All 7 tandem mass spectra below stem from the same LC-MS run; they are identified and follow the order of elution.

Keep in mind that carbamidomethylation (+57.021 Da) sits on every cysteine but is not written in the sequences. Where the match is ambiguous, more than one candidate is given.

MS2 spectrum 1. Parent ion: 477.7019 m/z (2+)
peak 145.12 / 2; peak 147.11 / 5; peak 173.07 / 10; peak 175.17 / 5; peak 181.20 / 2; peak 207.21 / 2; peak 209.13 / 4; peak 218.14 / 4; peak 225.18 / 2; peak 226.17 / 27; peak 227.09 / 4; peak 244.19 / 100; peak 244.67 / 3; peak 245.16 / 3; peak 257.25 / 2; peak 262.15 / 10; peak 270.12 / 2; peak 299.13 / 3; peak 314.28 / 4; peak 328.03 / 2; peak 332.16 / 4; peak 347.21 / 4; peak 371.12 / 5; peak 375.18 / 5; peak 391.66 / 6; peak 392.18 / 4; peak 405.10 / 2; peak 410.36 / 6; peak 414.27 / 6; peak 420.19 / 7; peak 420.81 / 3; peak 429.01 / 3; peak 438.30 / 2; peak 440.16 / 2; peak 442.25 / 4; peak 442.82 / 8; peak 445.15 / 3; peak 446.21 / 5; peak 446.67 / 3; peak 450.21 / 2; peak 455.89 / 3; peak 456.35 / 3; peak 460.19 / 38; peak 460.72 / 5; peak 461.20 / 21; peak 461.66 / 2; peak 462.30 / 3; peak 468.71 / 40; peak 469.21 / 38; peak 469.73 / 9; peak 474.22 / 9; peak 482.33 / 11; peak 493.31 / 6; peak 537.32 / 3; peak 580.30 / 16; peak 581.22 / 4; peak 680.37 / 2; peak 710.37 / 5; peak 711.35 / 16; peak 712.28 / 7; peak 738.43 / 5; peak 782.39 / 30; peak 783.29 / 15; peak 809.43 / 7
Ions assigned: y_1 147.11; y_4 493.31; y_5 580.30; y_6 711.35; y_7 782.39; b_2 173.07; b_3 244.19; b_4 375.18; b_5 462.30; b_3-H2O 226.17; a_2 145.12; p-H2O(2+) 468.71; y_5 iso1 581.22; y_6 iso1 712.28; y_7 iso1 783.29
Possible peptides:
1. ATAMSDACK | 99%

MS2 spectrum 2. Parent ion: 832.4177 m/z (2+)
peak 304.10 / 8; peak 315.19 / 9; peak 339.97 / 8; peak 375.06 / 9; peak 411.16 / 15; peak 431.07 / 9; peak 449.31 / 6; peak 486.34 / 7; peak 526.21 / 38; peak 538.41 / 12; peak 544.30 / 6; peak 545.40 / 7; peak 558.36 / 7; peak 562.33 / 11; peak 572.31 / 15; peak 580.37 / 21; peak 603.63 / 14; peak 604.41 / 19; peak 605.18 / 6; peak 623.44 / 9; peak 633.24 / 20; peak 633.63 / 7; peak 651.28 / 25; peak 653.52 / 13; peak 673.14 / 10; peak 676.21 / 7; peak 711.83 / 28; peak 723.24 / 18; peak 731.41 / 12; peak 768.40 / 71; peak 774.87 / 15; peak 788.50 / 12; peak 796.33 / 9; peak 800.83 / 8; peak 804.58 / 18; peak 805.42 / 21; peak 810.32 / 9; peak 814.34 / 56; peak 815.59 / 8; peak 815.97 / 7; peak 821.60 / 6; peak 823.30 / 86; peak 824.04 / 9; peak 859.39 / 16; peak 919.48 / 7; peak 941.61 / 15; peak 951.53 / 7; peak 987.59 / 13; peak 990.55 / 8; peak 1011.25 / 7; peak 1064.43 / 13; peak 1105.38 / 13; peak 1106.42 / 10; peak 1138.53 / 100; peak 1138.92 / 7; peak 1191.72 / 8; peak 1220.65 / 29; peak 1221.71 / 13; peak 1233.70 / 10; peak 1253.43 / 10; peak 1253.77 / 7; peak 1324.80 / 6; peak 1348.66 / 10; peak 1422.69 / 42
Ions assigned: y_7 804.58; y_8 919.48; y_9 990.55; y_10 1105.38; y_11 1220.65; y_12 1348.66; y_14(2+) 774.87; b_4 315.19; b_6 558.36; b_7 673.14; b_9 859.39; y_10-H2O(2+) 544.30; p-H2O(2+) 823.30; y_10 iso1 1106.42; y_11 iso1 1221.71
Possible peptides:
1. GGTVKDDADWTTLGVK at M+1 | 85%

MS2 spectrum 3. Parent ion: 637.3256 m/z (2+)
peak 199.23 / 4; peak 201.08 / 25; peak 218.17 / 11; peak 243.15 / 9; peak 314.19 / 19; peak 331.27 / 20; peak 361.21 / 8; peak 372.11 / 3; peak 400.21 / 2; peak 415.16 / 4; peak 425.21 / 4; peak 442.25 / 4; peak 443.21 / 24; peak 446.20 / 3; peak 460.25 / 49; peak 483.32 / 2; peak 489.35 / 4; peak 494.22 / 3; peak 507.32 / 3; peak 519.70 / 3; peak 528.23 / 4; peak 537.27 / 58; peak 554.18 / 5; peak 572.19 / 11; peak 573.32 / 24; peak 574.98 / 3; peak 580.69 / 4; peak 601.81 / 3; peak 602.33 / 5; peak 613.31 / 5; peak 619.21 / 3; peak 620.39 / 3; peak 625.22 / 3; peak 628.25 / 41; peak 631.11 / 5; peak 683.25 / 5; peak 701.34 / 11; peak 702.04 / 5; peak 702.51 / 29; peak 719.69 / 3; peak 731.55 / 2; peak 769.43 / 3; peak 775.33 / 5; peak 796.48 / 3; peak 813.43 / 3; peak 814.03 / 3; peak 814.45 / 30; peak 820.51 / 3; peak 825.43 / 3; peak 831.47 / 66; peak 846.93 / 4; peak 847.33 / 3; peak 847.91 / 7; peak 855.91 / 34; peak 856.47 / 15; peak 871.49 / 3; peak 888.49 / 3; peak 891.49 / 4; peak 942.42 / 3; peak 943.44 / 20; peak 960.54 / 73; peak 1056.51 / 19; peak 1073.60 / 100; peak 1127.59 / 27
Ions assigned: y_2 218.17; y_3 331.27; y_4 460.25; y_5 573.32; y_6 702.51; y_7 831.47; y_8 960.54; y_9 1073.60; y_9(2+) 537.27; y_10(2+) 601.81; b_2 201.08; b_3 314.19; b_4 443.21; b_5 572.19; b_6 701.34; b_7 814.45; b_8 943.44; b_9 1056.51; b_10 1127.59; y_4-H2O 442.25; y_7-H2O 813.43; y_8-H2O 942.42; b_4-H2O 425.21; b_5-H2O 554.18; b_6-H2O 683.25; b_7-H2O 796.48; a_4 415.16; p-H2O(2+) 628.25
Possible peptides:
1. AELEEELELAK | 99%

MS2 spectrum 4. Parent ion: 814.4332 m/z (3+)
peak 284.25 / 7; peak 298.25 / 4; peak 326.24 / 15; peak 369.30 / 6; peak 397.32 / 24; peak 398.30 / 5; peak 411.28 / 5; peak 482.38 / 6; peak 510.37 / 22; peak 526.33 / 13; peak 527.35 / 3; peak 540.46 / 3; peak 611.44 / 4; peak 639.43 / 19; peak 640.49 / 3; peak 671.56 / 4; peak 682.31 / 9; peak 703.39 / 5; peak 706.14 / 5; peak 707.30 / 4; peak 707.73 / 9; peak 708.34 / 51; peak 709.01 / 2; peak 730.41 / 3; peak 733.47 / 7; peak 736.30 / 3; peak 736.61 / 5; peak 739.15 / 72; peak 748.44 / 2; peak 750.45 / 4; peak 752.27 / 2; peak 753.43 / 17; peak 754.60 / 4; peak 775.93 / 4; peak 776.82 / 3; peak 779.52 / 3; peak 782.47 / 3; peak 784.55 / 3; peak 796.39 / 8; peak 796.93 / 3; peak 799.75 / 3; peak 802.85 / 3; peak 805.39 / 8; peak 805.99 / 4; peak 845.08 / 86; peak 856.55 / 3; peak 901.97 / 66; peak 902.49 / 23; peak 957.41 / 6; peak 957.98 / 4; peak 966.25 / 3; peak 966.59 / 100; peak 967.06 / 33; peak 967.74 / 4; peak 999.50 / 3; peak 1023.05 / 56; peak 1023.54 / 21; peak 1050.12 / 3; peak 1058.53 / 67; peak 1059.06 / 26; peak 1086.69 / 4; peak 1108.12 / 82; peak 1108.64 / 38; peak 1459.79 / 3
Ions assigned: y_12(2+) 703.39; y_14(2+) 796.39; y_15(2+) 845.08; y_16(2+) 901.97; y_17(2+) 966.59; y_18(2+) 1023.05; y_18(3+) 682.31; y_19(2+) 1058.53; y_20(2+) 1108.12; y_20(3+) 739.15; b_3 326.24; b_4 397.32; b_5 510.37; b_6 639.43; b_7 753.43; a_3 298.25; a_4 369.30; a_5 482.38; a_6 611.44; b_4 iso1 398.30; b_6 iso1 640.49
Possible peptides:
1. IIVAIENPADVCVISARPYGQR | 90%

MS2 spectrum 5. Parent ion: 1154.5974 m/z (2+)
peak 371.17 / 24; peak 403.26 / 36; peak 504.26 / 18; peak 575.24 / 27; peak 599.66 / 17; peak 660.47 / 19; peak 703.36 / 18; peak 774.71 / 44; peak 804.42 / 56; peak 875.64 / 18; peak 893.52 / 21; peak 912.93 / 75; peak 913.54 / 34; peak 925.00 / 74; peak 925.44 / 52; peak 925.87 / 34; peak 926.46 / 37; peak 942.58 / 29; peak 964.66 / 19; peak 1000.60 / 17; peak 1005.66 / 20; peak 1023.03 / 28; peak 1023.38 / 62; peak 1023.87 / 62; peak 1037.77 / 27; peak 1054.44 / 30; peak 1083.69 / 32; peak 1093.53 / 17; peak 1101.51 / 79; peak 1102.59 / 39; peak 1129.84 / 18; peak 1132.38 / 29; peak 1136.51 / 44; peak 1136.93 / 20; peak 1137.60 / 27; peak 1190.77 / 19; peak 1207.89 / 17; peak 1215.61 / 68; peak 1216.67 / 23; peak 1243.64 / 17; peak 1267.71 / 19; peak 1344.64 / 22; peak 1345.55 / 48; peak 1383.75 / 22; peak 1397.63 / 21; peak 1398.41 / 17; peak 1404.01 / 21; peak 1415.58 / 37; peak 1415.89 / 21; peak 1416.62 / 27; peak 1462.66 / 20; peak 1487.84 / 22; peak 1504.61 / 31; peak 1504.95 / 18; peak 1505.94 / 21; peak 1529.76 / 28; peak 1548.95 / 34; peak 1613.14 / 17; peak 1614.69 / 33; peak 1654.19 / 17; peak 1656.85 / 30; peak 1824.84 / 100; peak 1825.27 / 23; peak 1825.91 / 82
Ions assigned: y_3 403.26; y_4 504.26; y_5 575.24; y_6 703.36; y_7 804.42; y_10 1101.51; y_11 1215.61; y_12 1344.64; y_13 1415.58; y_15 1656.85; y_17 1824.84; y_17(2+) 912.93; y_20(2+) 1054.44; b_4 371.17; b_9 893.52; b_10 964.66; b_11 1093.53; b_12 1207.89; b_15 1504.61; y_13-H2O 1397.63; b_9-H2O 875.64; b_12-NH3 1190.77; b_15-NH3 1487.84; y_10 iso1 1102.59; y_11 iso1 1216.67
Possible peptides:
1. LSVALPAQLAENPAETQATMPR | 99%

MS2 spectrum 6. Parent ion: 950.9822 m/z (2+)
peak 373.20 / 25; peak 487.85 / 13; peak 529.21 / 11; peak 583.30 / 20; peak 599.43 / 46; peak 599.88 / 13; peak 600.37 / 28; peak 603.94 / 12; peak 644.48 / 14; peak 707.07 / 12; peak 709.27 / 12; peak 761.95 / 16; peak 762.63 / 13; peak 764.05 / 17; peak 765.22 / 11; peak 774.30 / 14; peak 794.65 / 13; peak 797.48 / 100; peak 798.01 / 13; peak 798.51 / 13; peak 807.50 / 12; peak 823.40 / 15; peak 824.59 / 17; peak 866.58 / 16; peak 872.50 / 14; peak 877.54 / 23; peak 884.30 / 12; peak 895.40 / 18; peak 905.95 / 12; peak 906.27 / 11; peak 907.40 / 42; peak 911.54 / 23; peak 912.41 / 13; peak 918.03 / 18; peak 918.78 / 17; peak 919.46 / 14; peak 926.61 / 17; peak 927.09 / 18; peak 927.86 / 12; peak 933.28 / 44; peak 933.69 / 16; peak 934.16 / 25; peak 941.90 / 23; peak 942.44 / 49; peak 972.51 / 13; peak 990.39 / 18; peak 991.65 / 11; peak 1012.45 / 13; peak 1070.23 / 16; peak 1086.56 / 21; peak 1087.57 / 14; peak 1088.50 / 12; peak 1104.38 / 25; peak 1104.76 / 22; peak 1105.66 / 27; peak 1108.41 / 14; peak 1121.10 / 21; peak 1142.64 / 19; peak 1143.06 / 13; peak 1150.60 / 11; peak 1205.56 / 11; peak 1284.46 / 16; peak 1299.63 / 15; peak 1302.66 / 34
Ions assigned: y_3 373.20; y_5 599.43; y_7 797.48; y_8 911.54; y_14(2+) 794.65; b_8 877.54; b_9 990.39; b_10 1104.76; b_12 1302.66; b_6-H2O 583.30; b_9-H2O 972.51; b_10-H2O 1086.56; p-H2O(2+) 942.44; y_8 iso1 912.41
Possible peptides:
1. TLVSSLEM[+15.9949]LNPTPEPTR | 90%

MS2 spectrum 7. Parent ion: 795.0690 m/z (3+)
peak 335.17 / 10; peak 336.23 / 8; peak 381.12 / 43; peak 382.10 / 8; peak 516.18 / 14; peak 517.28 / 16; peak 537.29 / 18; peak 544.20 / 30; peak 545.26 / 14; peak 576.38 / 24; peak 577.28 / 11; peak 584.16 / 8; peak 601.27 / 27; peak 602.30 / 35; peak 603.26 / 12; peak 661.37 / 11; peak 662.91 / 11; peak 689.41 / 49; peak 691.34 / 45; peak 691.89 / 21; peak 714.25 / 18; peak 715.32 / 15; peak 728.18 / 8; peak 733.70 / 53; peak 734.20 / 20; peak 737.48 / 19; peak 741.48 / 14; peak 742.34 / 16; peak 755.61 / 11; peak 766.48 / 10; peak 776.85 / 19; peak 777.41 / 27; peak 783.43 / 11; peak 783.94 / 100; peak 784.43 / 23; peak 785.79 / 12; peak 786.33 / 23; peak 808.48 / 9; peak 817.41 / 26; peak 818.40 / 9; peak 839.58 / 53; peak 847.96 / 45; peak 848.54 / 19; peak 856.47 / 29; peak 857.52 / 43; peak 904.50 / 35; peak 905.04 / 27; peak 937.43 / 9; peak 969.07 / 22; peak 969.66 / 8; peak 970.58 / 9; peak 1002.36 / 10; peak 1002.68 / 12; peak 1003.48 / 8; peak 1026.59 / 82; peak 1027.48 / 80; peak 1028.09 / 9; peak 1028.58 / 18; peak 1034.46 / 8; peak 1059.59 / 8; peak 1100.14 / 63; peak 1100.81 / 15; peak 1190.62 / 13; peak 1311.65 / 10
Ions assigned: y_12(2+) 662.91; y_13(2+) 691.34; y_14(2+) 755.61; y_15(2+) 783.94; y_16(2+) 847.96; y_17(2+) 904.50; y_18(2+) 969.07; y_19(2+) 1026.59; y_20(2+) 1100.14; b_5 576.38; b_6 689.41; b_7 817.41; b_9 1002.68; b_10 1059.59; b_8-H2O 856.47; b_8-NH3 857.52; b_13-H2O 1311.65; b_14(2+) or y_20(3+) 733.70; b_5 iso1 577.28; b_7 iso1 818.40
Possible peptides:
1. AIFDEIQGQGGNVHAVDQMILK | 99%

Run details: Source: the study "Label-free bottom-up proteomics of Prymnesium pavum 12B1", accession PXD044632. Sample organism: Prymnesium parvum. Lyophilized cells lysed in urea/SDS buffer, sonicated, reduced (DTT), alkylated (IAA), trypsin digested; nanoLC C18 (150 mm) 183-min gradient, Orbitrap Fusion positive mode, data-dependent HCD with ion-trap MS2. Sample details: strain: 12B1; material: lyophilized cell pellet; extract: tryptic peptides (urea/SDS lysate). The protease here was trypsin. Peptides were fragmented with CID and the spectra were recorded on Orbitrap Fusion. Expect fragment mass errors of up to 0.5 m/z.